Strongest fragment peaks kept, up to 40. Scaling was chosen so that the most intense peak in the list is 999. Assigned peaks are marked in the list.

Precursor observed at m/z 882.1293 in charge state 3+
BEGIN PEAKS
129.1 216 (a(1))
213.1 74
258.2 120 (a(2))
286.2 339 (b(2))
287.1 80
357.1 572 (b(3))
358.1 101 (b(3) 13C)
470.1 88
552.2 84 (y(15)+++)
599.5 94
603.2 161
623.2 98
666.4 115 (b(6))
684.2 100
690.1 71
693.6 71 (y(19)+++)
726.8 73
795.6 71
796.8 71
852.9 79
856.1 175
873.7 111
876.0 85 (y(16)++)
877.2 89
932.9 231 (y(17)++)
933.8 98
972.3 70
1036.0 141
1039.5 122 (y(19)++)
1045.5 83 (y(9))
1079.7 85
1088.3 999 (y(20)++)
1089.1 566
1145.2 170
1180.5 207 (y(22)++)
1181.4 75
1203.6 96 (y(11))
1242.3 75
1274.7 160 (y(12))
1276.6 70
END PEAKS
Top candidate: [+57.0215]-VEALPVDLPEHIASASFETHAVVR
Assignment confidence: 0.30
Alternatives: VE[+57.0215]ALPVDLPEHIASASFETHAVVR, probability 0.05; other, probability 0.65
Neutral mass: 2643.366 Da

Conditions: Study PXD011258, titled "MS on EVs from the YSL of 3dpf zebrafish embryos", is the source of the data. Sample species: Danio rerio. Recorded for this sample: material: extracellular vesicles. The digestion used trypsin. MS/MS on LTQ Orbitrap, fragmentation by HCD. Fragment m/z values are accurate only to about 0.5.